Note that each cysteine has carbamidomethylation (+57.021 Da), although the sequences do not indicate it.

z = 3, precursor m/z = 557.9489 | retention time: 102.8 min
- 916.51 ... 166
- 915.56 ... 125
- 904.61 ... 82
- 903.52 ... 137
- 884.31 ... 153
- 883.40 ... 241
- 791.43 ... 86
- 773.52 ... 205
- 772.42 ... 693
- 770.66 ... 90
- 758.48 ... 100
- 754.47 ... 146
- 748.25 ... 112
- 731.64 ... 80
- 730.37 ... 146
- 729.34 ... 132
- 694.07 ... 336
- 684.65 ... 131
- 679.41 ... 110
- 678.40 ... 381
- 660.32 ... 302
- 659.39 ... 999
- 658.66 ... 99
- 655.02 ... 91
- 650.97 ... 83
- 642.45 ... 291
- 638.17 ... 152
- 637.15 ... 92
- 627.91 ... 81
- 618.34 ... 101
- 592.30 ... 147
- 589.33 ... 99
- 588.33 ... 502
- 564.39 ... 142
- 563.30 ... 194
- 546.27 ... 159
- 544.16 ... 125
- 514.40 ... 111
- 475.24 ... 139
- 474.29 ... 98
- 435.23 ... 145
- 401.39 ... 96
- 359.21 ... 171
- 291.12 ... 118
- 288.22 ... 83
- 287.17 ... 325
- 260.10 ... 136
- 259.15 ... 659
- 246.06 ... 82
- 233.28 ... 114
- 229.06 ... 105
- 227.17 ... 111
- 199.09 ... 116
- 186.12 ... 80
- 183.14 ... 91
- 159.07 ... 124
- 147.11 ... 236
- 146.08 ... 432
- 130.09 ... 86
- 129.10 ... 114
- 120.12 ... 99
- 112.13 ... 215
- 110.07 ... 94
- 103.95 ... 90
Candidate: KEAGAGAQDAGAAEGAAVK
Confidence in the match: likely
Next best: MEQRGQNAPAASGARK (unlikely)
The fragments do not clearly separate these candidates.
Observed mass: 1670.825 Da
Labelled peaks, assuming the first:
  246.06 y2
  772.42 y18++
  678.40 b16++
  129.10 y1-H2O
  229.06 b5++ or y2-NH3
  514.40 b12++ or b6

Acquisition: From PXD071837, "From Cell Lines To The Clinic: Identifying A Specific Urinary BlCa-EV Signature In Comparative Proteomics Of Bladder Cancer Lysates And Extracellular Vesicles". The sample comes from Homo sapiens. Peptides were generated by digestion with trypsin. Measured on Orbitrap Eclipse (HCD). Expect fragment mass errors of up to 0.5 m/z.